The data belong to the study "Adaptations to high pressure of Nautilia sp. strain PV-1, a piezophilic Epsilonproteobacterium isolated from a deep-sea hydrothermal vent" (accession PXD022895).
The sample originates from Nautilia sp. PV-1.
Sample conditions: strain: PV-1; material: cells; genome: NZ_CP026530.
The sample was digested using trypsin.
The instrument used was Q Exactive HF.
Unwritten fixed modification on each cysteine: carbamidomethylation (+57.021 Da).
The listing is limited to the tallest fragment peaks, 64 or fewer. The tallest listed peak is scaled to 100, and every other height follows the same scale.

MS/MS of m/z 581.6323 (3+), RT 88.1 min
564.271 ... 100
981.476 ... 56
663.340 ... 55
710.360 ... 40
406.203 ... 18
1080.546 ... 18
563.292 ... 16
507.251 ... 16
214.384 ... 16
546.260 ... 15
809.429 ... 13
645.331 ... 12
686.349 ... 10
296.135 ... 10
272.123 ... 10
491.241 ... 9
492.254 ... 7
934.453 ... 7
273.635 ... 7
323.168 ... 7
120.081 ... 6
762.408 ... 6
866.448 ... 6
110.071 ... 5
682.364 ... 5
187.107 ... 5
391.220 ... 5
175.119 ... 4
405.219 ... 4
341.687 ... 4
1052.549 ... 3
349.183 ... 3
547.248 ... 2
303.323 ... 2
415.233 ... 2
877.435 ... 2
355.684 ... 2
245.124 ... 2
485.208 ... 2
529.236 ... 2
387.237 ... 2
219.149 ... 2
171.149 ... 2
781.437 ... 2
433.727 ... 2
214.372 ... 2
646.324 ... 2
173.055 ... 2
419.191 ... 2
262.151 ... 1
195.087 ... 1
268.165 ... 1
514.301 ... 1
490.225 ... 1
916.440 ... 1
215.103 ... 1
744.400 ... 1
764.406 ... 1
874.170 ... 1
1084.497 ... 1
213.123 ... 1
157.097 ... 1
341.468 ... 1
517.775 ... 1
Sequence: TGHPVAFVGDVVGTGSSR
Probability correct: 99%
Lower-ranked matches: none close
Formula: C75H119N23O25
Mass error: +0.2 ppm
Share of listed intensity explained: 90%
Bond coverage: 14 of 17
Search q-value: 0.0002
Stretches of unproven order: T1-H3, P4-V5
Identified fragments:
564.271 ... 100 <y6>
981.476 ... 56 <b10>
663.340 ... 55 <y7>
710.360 ... 40 <b7>
406.203 ... 18 <y4>
1080.546 ... 18 <b11>
563.292 ... 16 <b6>
507.251 ... 16 <y5>
214.384 ... 16 <unassigned>
546.260 ... 15 <y6-H2O>
809.429 ... 13 <b8>
645.331 ... 12 <y7-H2O>
686.349 ... 10 <unassigned>
296.135 ... 10 <b3>
272.123 ... 10 <internal VGD>
491.241 ... 9 <b10²⁺>
492.254 ... 7 <b5>
934.453 ... 7 <y10>
273.635 ... 7 <y6-H2O²⁺>
323.168 ... 7 <y7-H2O²⁺>
120.081 ... 6 <immonium F>
762.408 ... 6 <y8>
866.448 ... 6 <b9>
110.071 ... 5 <immonium H>
682.364 ... 5 <a7>
187.107 ... 5 <internal DV-CO>
391.220 ... 5 <unassigned>
175.119 ... 4 <y1>
405.219 ... 4 <b8²⁺>
341.687 ... 4 <unassigned>
1052.549 ... 3 <a11>
349.183 ... 3 <y3>
547.248 ... 2 <y6-NH3>
303.323 ... 2 <unassigned>
415.233 ... 2 <internal PVAF>
877.435 ... 2 <y9>
355.684 ... 2 <b7²⁺>
245.124 ... 2 <y2-NH3>
485.208 ... 2 <unassigned>
529.236 ... 2 <unassigned>
387.237 ... 2 <unassigned>
219.149 ... 2 <unassigned>
171.149 ... 2 <unassigned>
781.437 ... 2 <a8>
433.727 ... 2 <b9²⁺>
214.372 ... 2 <unassigned>
646.324 ... 2 <unassigned>
173.055 ... 2 <internal GD>
419.191 ... 2 <internal FVGD>
262.151 ... 1 <y2>
195.087 ... 1 <internal GH>
268.165 ... 1 <internal PVA>
514.301 ... 1 <internal PVAFV>
490.225 ... 1 <y5-NH3>
916.440 ... 1 <y10-H2O>
215.103 ... 1 <internal DV>
744.400 ... 1 <y8-H2O>
764.406 ... 1 <unassigned>
874.170 ... 1 <unassigned>
1084.497 ... 1 <unassigned>
213.123 ... 1 <unassigned>
157.097 ... 1 <internal VG>
341.468 ... 1 <unassigned>
517.775 ... 1 <unassigned>